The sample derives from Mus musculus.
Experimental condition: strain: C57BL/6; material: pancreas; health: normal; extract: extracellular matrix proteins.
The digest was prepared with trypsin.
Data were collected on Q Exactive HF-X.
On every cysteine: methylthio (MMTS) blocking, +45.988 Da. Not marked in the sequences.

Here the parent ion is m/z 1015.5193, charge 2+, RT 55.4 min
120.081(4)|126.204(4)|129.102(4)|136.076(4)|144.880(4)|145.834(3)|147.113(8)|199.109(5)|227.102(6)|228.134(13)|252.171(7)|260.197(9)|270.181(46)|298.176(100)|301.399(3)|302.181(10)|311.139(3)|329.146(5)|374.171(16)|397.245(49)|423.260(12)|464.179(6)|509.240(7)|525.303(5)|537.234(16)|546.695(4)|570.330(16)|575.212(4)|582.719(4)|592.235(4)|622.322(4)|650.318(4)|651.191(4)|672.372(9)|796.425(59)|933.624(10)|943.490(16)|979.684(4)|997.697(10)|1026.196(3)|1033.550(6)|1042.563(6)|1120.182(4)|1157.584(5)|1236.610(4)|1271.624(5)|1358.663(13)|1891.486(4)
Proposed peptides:
  [+27.9949]-IGVVQFSNDVFPEFYLK 0.90
Intensity explained: 80%
From protein: Collagen alpha-3(VI) chain (Col6a3, E9PWQ3)
Residues: 1472-1488
Stretches of unproven order: I1-G2, P12-E13
Ions assigned: 120.081: F immonium, 129.102: y1-18, 136.076: Y immonium, 147.113: y1, 199.109: b2, 227.102: int. PE, 228.134: int. VQ, 260.197: y2, 270.181: a3, 298.176: b3, 311.139: int. FY, 329.146: int. NDV, 374.171: int. FPE, 397.245: b4, 423.260: y3, 464.179: int. FSND, 525.303: b5, 537.234: int. PEFY, 570.330: y4, 650.318: int. PEFYL, 672.372: b6, 796.425: y6, 943.490: y7, 1042.563: y8, 1157.584: y9, 1271.624: y10, 1358.663: y11